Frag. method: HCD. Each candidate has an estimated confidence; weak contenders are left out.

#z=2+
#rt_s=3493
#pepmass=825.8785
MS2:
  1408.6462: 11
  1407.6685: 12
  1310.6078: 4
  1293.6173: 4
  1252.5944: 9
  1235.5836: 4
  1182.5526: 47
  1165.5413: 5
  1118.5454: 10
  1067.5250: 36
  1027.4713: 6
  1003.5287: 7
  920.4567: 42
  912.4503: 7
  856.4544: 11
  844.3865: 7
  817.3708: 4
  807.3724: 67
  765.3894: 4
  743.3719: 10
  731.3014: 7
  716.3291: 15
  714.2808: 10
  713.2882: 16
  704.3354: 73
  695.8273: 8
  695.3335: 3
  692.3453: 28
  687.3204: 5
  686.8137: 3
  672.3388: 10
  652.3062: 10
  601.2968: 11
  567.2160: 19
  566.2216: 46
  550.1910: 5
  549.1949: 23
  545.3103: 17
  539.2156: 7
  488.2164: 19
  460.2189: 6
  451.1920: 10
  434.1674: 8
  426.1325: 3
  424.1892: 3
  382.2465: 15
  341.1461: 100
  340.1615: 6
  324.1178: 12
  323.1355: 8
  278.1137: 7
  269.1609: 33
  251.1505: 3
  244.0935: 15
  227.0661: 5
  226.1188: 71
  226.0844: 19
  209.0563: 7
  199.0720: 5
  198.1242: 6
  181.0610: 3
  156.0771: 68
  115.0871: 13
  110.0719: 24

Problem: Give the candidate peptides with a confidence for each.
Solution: ENPQDFIDM(ox)YLLH, 99%

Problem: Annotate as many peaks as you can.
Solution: 341.15 is b(3) | 704.34 is y(11)++ | 226.12 is int(PQ) | 156.08 is y(1) | 807.37 is y(6) | 1182.55 is y(9) | 566.22 is b(5)-H2O | 920.46 is y(7) | 1067.53 is y(8) | 269.16 is y(2) | 692.35 is y(5) | 110.07 is immonium H | 226.08 is b(2)-H2O | 488.22 is int(PQDF) | 545.31 is y(4) | 713.29 is b(6)-H2O | 244.09 is b(2) | 382.25 is y(3) | 716.33 is int(PQDFID) | 1407.67 is y(11) | 324.12 is b(3)-NH3 | 601.30 is int(PQDFI) | 856.45 is y(7)-CH4SO | 672.34 is y(11)-CH4SO++ | 743.37 is y(6)-CH4SO | 714.28 is b(6)-NH3 | 451.19 is b(4)-H2O | 323.14 is b(3)-H2O | 695.83 is y(11)-NH3++ | 844.39 is b(7) | 1003.53 is y(8)-CH4SO | 731.30 is b(6) | 539.22 is int(IDM(ox)Y) | 340.16 is int(NPQ) | 198.12 is int(PQ-CO) | 227.07 is b(2)-NH3 | 817.37 is prec-NH3++ | 1310.61 is y(10) | 251.15 is y(2)-H2O | 426.13 is int(DM(ox)Y) | 695.33 is y(11)-H2O++ | 424.19 is int(M(ox)YL)

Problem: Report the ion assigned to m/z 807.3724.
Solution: Identity of m/z 807.3724: y(6) - the last 6 residues (DMYLLH), charge 1+.

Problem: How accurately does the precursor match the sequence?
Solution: theoretical_mz=825.8771; error=+1.7 ppm.